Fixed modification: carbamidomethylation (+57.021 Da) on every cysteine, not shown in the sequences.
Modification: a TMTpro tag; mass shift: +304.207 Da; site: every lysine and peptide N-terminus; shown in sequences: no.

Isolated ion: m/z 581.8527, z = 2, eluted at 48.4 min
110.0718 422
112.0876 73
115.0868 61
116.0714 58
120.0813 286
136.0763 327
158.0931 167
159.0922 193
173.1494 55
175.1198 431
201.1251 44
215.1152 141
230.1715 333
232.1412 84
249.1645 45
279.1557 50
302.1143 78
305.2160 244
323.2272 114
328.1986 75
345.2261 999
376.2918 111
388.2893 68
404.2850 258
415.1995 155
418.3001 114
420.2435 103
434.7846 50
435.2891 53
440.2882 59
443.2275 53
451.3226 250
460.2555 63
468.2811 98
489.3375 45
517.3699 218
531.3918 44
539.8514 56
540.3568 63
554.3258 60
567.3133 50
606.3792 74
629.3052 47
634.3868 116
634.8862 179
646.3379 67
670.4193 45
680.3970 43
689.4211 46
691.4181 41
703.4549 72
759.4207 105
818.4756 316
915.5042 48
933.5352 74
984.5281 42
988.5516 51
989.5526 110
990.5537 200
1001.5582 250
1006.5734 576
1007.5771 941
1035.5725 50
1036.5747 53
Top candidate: VLWDLGR - very strong, 99%
PTMs: only the fixed ones; Calculated monoisotopic mass: 1161.6831 Da; Precursor mass error: +6.7 ppm; Explained intensity: 40%; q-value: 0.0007; Organism: Mus musculus; Precursor neutral mass: 1161.691 Da; Residues whose order the peaks leave open: none
Fragment annotation: 112.0876: Imm-R-NH3 | 158.0931: y1-NH3 | 159.0922: Imm-W | 175.1198: y1 | 215.1152: y2-NH3 | 232.1412: y2 | 305.2160: whole tag | 328.1986: y3-NH3 | 345.2261: y3 | 376.2918: a1 | 404.2850: b1 | 415.1995: LWD internal | 443.2275: y4-NH3 | 460.2555: y4 | 517.3699: b2 | 629.3052: y5-NH3 | 646.3379: y5 | 703.4549: b3 | 759.4207: y6 | 818.4756: b4

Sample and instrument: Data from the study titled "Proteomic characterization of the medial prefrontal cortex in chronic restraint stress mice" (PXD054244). The sample was prepared from Mus musculus. Conditions of this sample: material: medial prefrontal cortex. The proteins underwent trypsin digestion. Tandem mass spectra were obtained on Orbitrap Fusion Lumos.